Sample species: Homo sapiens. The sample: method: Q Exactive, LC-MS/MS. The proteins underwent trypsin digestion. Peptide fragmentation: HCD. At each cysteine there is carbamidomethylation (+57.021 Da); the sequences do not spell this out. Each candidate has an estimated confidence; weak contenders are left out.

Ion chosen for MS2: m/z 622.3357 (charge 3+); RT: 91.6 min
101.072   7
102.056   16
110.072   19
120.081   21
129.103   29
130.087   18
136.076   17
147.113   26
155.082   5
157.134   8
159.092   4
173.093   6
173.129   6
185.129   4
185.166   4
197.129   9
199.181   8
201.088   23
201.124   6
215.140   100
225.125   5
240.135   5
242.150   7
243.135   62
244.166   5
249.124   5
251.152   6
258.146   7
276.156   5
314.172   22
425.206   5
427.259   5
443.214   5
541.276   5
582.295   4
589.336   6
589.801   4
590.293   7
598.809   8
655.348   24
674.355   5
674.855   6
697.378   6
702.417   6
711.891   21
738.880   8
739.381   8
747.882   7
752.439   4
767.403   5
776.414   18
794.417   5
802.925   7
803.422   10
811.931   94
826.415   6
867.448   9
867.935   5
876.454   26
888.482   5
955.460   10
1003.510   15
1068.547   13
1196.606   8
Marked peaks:
147.113  y1
276.156  y2
541.276  y4
697.378  y5
826.415  y6
955.460  y7
1068.547  y8
1196.606  y9
598.809  y9^2
655.348  y10^2
711.891  y11^2
776.414  y12^2
811.931  y13^2
876.454  y14^2
243.135  b2
314.172  b3
443.214  b4
129.103  y1-H2O
130.087  y1-NH3
258.146  y2-H2O
589.801  y9-H2O^2
590.293  y9-NH3^2
767.403  y12-H2O^2
802.925  y13-H2O^2
803.422  y13-NH3^2
867.448  y14-H2O^2
867.935  y14-NH3^2
225.125  b2-H2O
425.206  b4-H2O
215.140  a2
173.093  int EA-CO
201.088  int EA
242.150  int LQ
427.259  int AELL
101.072  immonium Q
102.056  immonium E
110.072  immonium H
First choice: LEAELLQIEERHQEK
Posterior probability: 99%
PTMs: none; Elemental formula: C80H133N23O28; Theoretical neutral mass: 1863.9690 Da; Bond coverage: 13 of 14; Protein match: SWI/SNF-related matrix-associated actin-dependent regulator of chromatin subfamily E member 1 (SMARCE1, Q969G3); Taxon: Homo sapiens